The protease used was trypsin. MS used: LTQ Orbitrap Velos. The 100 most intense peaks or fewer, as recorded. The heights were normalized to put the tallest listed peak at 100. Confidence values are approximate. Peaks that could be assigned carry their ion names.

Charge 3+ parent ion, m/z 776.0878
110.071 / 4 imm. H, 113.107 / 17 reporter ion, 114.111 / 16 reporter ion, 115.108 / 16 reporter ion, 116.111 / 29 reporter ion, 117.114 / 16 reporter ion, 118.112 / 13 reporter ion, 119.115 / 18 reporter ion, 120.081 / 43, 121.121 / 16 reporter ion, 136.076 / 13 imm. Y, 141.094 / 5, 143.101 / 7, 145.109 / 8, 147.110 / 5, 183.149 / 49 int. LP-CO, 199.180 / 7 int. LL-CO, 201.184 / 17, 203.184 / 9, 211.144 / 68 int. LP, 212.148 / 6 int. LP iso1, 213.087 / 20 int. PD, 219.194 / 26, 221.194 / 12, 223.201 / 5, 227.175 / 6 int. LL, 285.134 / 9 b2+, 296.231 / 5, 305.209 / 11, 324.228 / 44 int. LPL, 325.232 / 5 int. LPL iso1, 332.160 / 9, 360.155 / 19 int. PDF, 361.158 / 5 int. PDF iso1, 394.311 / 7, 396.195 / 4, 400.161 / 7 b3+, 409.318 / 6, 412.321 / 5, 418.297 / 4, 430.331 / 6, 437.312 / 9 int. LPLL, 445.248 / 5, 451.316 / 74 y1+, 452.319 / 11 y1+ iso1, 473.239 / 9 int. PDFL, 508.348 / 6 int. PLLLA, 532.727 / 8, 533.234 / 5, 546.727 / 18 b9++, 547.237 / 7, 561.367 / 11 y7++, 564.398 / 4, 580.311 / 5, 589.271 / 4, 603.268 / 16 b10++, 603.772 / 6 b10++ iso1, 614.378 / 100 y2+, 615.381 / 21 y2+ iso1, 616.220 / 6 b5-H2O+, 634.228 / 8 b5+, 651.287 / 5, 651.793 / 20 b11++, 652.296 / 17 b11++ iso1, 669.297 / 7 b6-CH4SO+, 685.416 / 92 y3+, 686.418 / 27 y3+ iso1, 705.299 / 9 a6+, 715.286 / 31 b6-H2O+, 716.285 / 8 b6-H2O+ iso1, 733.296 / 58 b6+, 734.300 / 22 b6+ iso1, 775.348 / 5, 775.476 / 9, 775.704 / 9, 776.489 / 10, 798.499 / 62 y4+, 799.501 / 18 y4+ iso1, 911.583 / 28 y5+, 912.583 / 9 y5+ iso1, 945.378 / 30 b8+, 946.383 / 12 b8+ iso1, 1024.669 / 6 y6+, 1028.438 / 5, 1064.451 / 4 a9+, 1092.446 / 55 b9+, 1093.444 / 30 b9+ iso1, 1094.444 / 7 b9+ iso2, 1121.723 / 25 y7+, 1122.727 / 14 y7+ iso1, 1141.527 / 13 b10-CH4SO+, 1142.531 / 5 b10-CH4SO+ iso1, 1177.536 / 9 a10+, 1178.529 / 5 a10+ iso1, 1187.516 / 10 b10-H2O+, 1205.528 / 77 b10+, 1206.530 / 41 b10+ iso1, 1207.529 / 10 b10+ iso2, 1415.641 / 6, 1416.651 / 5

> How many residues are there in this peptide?
Residues: 17.

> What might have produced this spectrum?
FHDM[Oxidation]SVPDFLPLLLAYK[iTRAQ8plex] (prob. 99%)

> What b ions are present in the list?
b2, b3, b5, b6, b8, b9, b10 and b11.

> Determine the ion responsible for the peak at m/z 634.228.
The ion b5+ accounts for m/z 634.228: the first 5 residues (FHDMS), charge 1+.